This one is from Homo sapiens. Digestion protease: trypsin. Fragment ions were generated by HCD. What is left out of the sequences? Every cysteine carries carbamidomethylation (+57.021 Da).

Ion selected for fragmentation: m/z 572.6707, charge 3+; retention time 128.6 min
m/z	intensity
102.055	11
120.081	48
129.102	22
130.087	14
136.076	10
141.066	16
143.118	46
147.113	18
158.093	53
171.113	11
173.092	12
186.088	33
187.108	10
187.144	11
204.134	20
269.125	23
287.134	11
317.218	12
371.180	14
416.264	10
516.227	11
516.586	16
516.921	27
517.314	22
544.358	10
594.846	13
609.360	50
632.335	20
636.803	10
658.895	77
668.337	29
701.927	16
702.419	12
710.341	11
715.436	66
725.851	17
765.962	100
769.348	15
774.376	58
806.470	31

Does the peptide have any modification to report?
No, nothing to report.

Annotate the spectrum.
147.11 y1 | 204.13 y2 | 317.22 y3 | 544.36 y5 | 609.36 y11^2 | 658.90 y12^2 | 715.44 y13^2 | 765.96 y14^2 | 186.09 b2 | 287.13 b3 | 129.10 y1-H2O | 130.09 y1-NH3 | 187.11 y2-NH3 | 269.13 b3-H2O | 158.09 a2 | 143.12 int(VA-CO) | 171.11 int(VA) | 173.09 int(AT) | 102.06 imm E | 120.08 imm F

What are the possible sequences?
NATLVAGRFIEARLGK
Match confidence: 0.99